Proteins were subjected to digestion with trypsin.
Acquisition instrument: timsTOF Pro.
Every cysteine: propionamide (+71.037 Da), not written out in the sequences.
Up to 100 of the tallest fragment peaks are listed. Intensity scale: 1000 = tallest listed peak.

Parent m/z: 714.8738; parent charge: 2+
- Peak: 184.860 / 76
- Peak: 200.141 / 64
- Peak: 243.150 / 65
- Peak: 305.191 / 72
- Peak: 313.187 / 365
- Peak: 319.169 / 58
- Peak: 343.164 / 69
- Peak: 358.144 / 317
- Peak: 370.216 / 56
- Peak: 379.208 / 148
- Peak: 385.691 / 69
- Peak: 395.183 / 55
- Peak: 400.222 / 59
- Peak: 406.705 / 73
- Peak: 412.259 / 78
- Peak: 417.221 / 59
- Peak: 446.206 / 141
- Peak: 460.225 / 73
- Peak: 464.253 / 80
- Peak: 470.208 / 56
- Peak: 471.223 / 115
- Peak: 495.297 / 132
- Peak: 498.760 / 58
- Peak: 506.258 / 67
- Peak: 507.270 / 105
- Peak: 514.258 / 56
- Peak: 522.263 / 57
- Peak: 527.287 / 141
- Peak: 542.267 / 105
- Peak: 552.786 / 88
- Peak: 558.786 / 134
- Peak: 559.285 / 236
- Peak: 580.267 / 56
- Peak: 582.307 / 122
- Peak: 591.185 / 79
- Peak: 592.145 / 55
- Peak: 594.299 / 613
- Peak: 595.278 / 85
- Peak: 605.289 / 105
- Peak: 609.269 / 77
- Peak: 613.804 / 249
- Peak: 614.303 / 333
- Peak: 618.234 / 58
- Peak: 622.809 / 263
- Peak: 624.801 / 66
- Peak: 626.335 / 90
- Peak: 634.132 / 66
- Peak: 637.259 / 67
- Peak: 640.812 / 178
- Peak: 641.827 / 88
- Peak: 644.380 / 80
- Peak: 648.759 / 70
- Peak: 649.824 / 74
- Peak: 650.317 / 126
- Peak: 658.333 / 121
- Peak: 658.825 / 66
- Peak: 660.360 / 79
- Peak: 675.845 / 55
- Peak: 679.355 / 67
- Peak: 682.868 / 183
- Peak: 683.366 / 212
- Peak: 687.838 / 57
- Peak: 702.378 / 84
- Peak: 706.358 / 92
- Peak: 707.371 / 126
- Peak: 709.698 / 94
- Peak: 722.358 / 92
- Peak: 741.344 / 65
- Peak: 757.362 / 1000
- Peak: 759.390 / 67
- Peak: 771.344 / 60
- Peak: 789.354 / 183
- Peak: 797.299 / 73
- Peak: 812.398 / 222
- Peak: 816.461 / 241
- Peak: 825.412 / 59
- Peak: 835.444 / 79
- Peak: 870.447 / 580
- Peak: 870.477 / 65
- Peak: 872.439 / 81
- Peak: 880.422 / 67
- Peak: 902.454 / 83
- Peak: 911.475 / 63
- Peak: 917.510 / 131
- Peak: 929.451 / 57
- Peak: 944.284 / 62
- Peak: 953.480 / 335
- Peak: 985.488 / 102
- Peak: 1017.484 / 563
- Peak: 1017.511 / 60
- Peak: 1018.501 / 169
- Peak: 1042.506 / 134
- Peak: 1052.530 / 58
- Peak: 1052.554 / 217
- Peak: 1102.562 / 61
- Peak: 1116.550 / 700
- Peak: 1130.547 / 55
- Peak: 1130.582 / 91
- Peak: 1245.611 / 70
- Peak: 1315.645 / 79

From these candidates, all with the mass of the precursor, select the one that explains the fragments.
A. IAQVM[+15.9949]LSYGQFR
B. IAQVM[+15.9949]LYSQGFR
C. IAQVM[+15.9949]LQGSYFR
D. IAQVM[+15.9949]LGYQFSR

Answer: B

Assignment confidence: 99%
Ion assignments: y6 (757.362), y9 (1116.550), y5 (594.299), y7 (870.447), y8 (1017.484), b3 (313.187), y8-CH4SO (953.480), y10-NH3++ (614.303), y10++ (622.809), y10-H2O++ (613.804), b5 (559.285), y9-CH4SO (1052.554), precursor-CH4SO++ isotope (683.366), precursor-CH4SO++ (682.868), y3 (379.208), int. AQVM[+15.9949] (446.206), y9++ (558.786), b5-CH4SO (495.297), y11++ (658.333), y4 (507.270), b5-NH3 (542.267), precursor-NH3++ (706.358), b7 (835.444), y11 (1315.645), b4 (412.259)